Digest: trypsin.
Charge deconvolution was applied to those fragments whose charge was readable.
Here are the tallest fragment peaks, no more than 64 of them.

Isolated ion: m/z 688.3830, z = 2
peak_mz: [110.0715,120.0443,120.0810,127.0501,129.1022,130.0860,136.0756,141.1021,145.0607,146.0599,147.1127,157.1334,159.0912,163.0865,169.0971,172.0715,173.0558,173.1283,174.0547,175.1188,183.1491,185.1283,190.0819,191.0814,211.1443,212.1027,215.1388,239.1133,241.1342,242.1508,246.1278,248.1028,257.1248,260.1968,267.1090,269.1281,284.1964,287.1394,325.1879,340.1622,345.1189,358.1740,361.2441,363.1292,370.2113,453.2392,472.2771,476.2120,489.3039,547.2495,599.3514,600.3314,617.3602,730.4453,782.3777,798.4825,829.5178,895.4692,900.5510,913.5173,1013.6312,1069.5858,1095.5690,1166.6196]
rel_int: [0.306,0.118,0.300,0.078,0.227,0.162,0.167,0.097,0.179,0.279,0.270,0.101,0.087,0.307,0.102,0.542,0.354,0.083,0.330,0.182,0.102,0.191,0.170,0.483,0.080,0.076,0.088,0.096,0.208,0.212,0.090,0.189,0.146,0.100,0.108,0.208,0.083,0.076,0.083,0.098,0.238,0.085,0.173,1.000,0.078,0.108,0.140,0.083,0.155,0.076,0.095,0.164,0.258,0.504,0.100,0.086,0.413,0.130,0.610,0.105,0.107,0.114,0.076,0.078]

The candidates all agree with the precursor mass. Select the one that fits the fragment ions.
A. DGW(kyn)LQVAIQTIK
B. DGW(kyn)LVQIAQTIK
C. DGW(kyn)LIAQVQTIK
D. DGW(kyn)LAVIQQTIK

Result: D, DGW(kyn)LAVIQQTIK. Matched b and y ions: 9 for A, 9 for B, 9 for C and 13 for D.

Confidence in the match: probable
Annotation:
129.1022 y1-18
130.0860 y1-17
145.0607 a2
147.1127 y1
157.1334 int LA-28
159.0912 imm W
173.0558 b2
185.1283 int LA
215.1388 int TI
242.1508 int IQ
248.1028 int GW(kyn)
257.1248 int QQ
260.1968 y2
284.1964 int LAV
340.1622 int QQT-18
345.1189 b3-18
358.1740 int QQT
361.2441 y3
363.1292 b3
370.2113 int IQQ
472.2771 y4-17
476.2120 b4
489.3039 y4
547.2495 b5
599.3514 y5-18
600.3314 y5-17
617.3602 y5
730.4453 y6
829.5178 y7
900.5510 y8
1013.6312 y9